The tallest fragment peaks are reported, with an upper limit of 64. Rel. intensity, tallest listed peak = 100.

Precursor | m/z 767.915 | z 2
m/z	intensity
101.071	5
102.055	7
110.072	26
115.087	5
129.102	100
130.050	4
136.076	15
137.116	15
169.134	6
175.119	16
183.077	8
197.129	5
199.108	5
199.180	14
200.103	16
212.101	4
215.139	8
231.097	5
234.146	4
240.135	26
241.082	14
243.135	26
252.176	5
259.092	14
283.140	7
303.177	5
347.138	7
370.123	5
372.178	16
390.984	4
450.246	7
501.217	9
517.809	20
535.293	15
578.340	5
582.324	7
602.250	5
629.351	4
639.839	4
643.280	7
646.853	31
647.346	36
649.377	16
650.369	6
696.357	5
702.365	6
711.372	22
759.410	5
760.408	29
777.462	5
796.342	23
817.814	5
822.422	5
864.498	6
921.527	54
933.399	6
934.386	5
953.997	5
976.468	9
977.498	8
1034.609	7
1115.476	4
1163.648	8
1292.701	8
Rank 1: IEEELGSKAKFAGR - 0.99
Molecular formula: C67H111N19O22; Species: Homo sapiens; Residues the ladder does not order: A12-G13
Peaks accounted for:
ion	m/z
y1	175.119
y3	303.177
y4	450.246
y5	578.340
y6	649.377
y7	777.462
y8	864.498
y9	921.527
y10	1034.609
y10^2	517.809
y11	1163.648
y11^2	582.324
y12	1292.701
y12^2	646.853
y13^2	711.372
b2	243.135
b3	372.178
b4	501.217
y13-H2O^2	702.365
a2	215.139
parent-NH3^2	759.410
imm(E)	102.055

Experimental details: Derived from Homo sapiens. Experimental condition: strain: MCF-7; material: cell lysate; method: SILAC, Q Exactive; silac pair: MCF-7 vs MCF-7 control. Digestion protease: trypsin. Method used for fragmentation: HCD.